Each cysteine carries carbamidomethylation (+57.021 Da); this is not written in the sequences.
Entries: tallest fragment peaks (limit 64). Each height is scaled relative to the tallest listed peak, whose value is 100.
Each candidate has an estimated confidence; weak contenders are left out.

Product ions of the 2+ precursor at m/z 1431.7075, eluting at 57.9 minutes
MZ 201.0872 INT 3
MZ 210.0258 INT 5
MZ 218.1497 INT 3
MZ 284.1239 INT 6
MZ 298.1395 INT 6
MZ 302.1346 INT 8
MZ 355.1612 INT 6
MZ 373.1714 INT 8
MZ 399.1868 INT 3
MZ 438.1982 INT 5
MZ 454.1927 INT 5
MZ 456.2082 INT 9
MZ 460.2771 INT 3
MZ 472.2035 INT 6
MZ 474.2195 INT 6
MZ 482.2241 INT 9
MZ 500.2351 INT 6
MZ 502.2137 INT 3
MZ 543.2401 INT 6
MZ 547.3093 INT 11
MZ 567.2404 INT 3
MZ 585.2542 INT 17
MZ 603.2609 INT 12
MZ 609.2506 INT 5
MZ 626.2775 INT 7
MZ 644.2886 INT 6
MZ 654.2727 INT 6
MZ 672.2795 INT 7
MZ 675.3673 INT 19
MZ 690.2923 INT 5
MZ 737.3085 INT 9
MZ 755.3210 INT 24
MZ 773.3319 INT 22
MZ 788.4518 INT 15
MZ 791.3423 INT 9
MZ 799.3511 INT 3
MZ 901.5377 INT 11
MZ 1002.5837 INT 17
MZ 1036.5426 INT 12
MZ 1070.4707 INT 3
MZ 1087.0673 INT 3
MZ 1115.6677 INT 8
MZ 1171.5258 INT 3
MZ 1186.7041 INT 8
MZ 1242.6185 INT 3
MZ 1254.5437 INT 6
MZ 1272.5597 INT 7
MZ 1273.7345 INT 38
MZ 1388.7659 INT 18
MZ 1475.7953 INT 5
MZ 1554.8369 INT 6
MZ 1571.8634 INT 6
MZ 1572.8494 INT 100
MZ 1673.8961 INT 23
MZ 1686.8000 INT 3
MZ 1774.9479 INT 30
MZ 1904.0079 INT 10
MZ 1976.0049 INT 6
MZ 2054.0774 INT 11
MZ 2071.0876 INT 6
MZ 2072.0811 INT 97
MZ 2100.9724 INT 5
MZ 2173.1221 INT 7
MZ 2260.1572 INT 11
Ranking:
1. TAEATESTPAETTPSN(deam)SALTLIQSELAK | 0.99
Modifications: deamidation on N16; Elemental formula: C120H200N30O50; Monoisotopic mass: 2861.4030 Da; Error: -0.9 ppm; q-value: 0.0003; From protein: Slr0637 protein (slr0637, Q55715); Stretches of unproven order: T1-E3, P9-E11, E25-L26, A27-K28
Peaks accounted for: AE internal 201.0872, y_2 218.1497, b_3-H2O 284.1239, PAE internal 298.1395, b_3 302.1346, b_4-H2O 355.1612, b_4 373.1714, TPAE internal 399.1868, b_5-H2O 456.2082, y_4 460.2771, b_5 474.2195, PAETT internal 500.2351, y_5 547.3093, b_6-H2O 585.2542, b_6 603.2609, b_7-H2O 672.2795, y_6 675.3673, b_7 690.2923, b_8-H2O 773.3319, y_7 788.4518, b_8 791.3423, y_8 901.5377, y_9 1002.5837, y_20²⁺ 1036.5426, b_11-H2O 1070.4707, y_21²⁺ 1087.0673, y_10 1115.6677, y_11 1186.7041, b_13-H2O 1272.5597, y_12 1273.7345, y_13 1388.7659, y_14 1475.7953, y_15-H2O 1554.8369, y_15 1572.8494, y_16 1673.8961, y_17 1774.9479, y_20-H2O 2054.0774, y_20 2072.0811, y_21 2173.1221, y_22 2260.1572

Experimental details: Sample organism: Synechocystis sp. PCC 6803 substr. GT-I. Digestion: trypsin. Setup: Q Exactive HF, HCD.